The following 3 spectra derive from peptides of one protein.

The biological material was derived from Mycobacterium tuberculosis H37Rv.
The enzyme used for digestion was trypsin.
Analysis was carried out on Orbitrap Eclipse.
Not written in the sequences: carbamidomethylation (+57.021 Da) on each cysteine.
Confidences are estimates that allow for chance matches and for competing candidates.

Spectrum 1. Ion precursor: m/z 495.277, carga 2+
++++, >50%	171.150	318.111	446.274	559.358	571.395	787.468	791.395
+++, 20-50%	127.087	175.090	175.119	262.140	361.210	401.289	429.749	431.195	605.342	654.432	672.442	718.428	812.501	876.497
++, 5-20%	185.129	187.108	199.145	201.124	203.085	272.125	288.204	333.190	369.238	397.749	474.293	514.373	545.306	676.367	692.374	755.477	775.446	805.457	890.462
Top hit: AMDLILTGR (prob. 0.99)
Peak assignments: a2 (175.090), y1 (175.119), b2 (203.085), b3 (318.111), y3 (333.190), b4 (431.195), y4 (446.274), y5 (559.358), y6-H2O (654.432), y6 (672.442), y7 (787.468)

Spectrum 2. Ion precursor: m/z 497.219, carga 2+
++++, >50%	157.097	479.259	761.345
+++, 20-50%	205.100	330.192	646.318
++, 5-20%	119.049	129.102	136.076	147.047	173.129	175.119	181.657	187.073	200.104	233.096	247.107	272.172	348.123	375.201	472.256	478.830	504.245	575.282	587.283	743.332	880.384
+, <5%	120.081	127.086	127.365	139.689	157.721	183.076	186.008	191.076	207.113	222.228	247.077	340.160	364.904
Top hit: TMDAAEAER (prob. 0.99)
Peak assignments: y1 (175.119), int(DA) (187.073), a2 (205.100), b2 (233.096), int(MD) (247.077), b3 (348.123), y3 (375.201), y4 (504.245), y5 (575.282), y6 (646.318), y7-H2O (743.332), y7 (761.345)

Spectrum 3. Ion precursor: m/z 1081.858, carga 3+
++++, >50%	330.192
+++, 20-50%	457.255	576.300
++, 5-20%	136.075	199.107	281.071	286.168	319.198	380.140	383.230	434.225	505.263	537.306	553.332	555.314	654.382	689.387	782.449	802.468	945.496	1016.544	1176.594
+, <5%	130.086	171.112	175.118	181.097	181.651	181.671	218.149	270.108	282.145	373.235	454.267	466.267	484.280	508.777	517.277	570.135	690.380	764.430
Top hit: TPTIAAVAGYALGGGCELAM[+15.9949]M[+15.9949]CDVLIAADTAK (prob. 0.99)
Peak assignments: y1-NH3 (130.086), immonium Y (136.075), a2 (171.112), b2-H2O (181.097), b2 (199.107), y2 (218.149), b3-H2O (282.145), y3 (319.198), int(PTIA) (383.230), y4 (434.225), int(PTIAA) (454.267), b5-H2O (466.267), b5 (484.280), y5 (505.263), b6-H2O (537.306), int(PTIAAV) (553.332), b6 (555.314), int(M[+15.9949]M[+15.9949]CD) (570.135), y6 (576.300), b7 (654.382), y7 (689.387), b9-H2O (764.430), b9 (782.449), y8 (802.468), b10 (945.496), b11 (1016.544), y11 (1176.594)

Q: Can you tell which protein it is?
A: Probable enoyl-CoA hydratase EchA8 (echA8, P9WNN9).

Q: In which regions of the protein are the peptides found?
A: TPTIAAVAGYALGGGCELAMMCDVLIAADTAK (95-126), AMDLILTGR (155-163), TMDAAEAER (164-172).

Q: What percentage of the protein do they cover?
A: A total of 50 of 257 residues (19%).